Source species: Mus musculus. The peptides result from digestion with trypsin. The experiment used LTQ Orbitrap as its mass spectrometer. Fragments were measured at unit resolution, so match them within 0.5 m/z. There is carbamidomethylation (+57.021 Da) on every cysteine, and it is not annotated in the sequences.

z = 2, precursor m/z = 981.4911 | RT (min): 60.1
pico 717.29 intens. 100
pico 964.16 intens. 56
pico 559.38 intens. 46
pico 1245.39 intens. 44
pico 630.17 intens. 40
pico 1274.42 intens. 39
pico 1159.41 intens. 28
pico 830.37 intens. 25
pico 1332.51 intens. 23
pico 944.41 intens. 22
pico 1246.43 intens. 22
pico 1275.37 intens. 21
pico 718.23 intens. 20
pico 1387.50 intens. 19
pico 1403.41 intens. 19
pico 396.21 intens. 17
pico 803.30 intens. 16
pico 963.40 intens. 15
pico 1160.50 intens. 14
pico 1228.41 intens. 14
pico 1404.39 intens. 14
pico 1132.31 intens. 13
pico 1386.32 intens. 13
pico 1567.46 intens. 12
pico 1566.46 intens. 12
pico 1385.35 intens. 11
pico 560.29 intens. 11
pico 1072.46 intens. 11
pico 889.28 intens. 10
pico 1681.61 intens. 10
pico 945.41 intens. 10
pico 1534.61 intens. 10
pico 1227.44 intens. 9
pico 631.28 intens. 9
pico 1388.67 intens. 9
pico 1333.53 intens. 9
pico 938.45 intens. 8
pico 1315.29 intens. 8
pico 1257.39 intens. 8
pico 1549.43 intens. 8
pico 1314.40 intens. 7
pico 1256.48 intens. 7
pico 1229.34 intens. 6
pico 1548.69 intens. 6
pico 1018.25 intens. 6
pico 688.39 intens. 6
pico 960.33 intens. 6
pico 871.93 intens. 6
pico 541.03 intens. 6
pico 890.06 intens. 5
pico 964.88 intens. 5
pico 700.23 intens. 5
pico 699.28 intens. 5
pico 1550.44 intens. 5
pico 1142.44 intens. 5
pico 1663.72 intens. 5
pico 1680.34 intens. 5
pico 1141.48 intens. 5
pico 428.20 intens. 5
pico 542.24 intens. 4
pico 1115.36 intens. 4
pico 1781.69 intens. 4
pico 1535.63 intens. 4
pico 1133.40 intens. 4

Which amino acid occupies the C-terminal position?
Arginine, symbol R.

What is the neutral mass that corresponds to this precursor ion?
Computed: 1960.968 Da. Method: (m/z − 1.00728) × 2.

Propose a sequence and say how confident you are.
LAQDFLDSQNLSAYNTR[Label:13C(6)]
P(correct): 0.99

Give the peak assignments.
[(396.21, "y3"), (559.38, "y4"), (630.17, "y5"), (717.29, "y6"), (830.37, "y7"), (944.41, "y8"), (1072.46, "y9"), (1159.41, "y10"), (1274.42, "y11"), (1387.50, "y12"), (1534.61, "y13"), (889.28, "y15^2+"), (428.20, "b4"), (688.39, "b6"), (803.30, "b7"), (1018.25, "b9"), (1132.31, "b10"), (1245.39, "b11"), (1332.51, "b12"), (1403.41, "b13"), (1566.46, "b14"), (1781.69, "b16"), (541.03, "y4-H2O"), (699.28, "y6-H2O"), (700.23, "y6-NH3"), (1141.48, "y10-H2O"), (1142.44, "y10-NH3"), (1256.48, "y11-H2O"), (1257.39, "y11-NH3"), (1115.36, "b10-NH3"), (1227.44, "b11-H2O"), (1228.41, "b11-NH3"), (1314.40, "b12-H2O"), (1315.29, "b12-NH3"), (1385.35, "b13-H2O"), (1548.69, "b14-H2O"), (1549.43, "b14-NH3"), (1663.72, "b15-NH3"), (560.29, "y4 M+1"), (631.28, "y5 M+1"), (718.23, "y6 M+1"), (945.41, "y8 M+1"), (1133.40, "b10 M+1"), (1160.50, "y10 M+1"), (1229.34, "b11-NH3 M+1"), (1246.43, "b11 M+1"), (1275.37, "y11 M+1"), (1333.53, "b12 M+1"), (1388.67, "y12 M+1"), (1404.39, "b13 M+1"), (1535.63, "y13 M+1"), (1550.44, "b14-NH3 M+1"), (1567.46, "b14 M+1")]

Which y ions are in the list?
y3, y4, y5, y6, y7, y8, y9, y10, y11, y12, y13 and y15.